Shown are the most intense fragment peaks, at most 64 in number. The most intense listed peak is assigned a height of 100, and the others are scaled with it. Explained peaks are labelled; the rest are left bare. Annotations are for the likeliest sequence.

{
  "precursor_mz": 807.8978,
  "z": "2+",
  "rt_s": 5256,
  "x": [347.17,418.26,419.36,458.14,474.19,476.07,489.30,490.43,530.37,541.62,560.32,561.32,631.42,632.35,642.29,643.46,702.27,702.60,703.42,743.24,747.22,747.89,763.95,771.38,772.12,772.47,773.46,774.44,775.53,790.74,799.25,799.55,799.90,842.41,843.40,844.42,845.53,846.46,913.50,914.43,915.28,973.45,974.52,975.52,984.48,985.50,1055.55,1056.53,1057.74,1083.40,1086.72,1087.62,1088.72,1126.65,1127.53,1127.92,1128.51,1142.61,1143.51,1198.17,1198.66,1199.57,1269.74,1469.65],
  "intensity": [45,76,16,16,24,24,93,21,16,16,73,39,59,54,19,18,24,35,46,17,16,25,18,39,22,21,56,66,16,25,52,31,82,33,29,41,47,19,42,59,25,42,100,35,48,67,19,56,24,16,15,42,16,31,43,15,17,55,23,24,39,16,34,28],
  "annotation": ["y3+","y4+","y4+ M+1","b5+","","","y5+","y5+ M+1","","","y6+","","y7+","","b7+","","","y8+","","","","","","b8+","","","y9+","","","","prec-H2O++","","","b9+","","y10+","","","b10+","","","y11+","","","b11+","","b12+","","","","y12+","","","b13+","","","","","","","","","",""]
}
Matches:
* AADEAALEAAAAAAAAEK (almost certain, 99%)
Mods: none
Formula: C67H111N19O27
Bonds covered: 11 of 17
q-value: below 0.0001
Taxon: Prymnesium parvum

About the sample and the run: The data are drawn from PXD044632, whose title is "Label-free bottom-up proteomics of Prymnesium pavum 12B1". Organism: Prymnesium parvum. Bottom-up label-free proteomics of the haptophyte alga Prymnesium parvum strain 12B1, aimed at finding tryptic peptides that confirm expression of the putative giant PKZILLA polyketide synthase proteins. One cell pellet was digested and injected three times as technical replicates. Recorded for this sample: strain: 12B1; material: lyophilized cell pellet; extract: tryptic peptides (urea/SDS lysate). The proteins underwent trypsin digestion. Spectra from Orbitrap Fusion, fragmentation method CID. Low-resolution MS/MS; allow 0.5 m/z on fragment masses.